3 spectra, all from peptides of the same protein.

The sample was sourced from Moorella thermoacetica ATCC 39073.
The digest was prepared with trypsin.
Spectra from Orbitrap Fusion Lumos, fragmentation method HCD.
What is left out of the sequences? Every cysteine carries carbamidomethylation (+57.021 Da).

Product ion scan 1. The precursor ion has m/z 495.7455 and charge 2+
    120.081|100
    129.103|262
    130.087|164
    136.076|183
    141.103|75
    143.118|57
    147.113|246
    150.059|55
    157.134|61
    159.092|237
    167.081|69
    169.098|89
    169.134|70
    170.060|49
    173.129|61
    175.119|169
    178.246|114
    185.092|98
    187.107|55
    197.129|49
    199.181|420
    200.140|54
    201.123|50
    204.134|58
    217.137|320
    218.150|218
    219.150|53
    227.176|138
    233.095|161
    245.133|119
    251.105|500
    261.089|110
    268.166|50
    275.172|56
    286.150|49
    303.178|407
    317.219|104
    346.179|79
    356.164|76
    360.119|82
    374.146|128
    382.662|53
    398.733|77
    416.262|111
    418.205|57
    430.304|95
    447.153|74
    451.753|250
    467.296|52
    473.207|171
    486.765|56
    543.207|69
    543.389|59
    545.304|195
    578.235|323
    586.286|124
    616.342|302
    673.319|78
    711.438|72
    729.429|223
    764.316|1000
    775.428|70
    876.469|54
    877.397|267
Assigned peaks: 175.12 y1+ +R, 303.18 y2+ +Q, 418.21 y3+ +D, 578.24 y4+ +C, 764.32 y5+ +W, 382.66 y5++, 877.40 y6+ +L, 227.18 b2+ +IL, 286.15 y2-NH3+, 374.15 y5-NH3++, 199.18 a2+, 159.09 imm W
Putative peptide: ILWCDQR, probability 99%

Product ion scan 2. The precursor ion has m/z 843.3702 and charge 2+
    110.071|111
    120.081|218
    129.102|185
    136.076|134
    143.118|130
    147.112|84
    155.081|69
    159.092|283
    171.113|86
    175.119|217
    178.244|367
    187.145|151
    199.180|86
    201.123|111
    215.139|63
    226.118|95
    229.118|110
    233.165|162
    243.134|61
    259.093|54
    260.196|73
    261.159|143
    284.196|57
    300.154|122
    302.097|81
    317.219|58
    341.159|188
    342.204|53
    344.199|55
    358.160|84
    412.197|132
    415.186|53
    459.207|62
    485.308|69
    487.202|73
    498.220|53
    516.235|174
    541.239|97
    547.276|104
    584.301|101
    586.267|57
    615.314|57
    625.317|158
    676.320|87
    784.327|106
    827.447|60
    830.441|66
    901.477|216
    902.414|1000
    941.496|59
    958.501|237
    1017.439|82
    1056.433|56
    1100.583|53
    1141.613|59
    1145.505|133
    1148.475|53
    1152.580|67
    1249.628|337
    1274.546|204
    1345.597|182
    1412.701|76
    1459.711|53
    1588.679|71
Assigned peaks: 175.12 y1+ +R, 547.28 y3+ +WW, 676.32 y4+ +E, 902.41 y6+ +PE, 1017.44 y7+ +D, 1145.51 y8+ +Q, 1274.55 y9+ +E, 1588.68 y12+ +GWA, 155.08 b2+ +PG, 341.16 b3+ +W, 412.20 b4+ +A, 541.24 b5+ +E, 784.33 b7+ +QD, 159.09 imm W
Putative peptide: PGWAEQDPEEWWR, probability 99%

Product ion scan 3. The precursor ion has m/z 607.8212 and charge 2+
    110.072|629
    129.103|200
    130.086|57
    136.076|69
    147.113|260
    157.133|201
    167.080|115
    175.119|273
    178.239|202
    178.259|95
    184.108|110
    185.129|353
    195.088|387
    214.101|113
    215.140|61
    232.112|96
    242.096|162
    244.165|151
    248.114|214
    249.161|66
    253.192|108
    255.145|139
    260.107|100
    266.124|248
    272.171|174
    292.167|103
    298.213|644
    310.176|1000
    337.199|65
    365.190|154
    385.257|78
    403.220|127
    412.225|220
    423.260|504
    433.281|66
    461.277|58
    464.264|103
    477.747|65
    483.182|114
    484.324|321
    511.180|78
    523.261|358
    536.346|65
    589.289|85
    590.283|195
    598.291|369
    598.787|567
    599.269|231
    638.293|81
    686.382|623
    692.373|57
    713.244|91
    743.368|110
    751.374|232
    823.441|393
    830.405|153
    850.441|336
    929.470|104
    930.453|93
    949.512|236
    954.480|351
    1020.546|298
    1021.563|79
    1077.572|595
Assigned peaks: 175.12 y1+ +R, 523.26 y4+ +ANY, 638.29 y5+ +D, 751.37 y6+ +L, 850.44 y7+ +V, 949.51 y8+ +V, 1020.55 y9+ +A, 1077.57 y10+ +G, 195.09 b2+ +HG, 266.12 b3+ +A, 365.19 b4+ +V, 464.26 b5+ +V, 692.37 b7+ +LD, 248.11 b3-H2O+, 337.20 a4+, 110.07 imm H, 136.08 imm Y
Putative peptide: HGAVVLDANYR, probability 99%

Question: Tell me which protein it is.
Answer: Xylulose kinase (xylB, Q2RGW8).

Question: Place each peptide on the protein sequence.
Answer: PGWAEQDPEEWWR (40-52), HGAVVLDANYR (82-92), ILWCDQR (98-104).

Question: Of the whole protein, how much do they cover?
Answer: Coverage 6% (31/509 residues).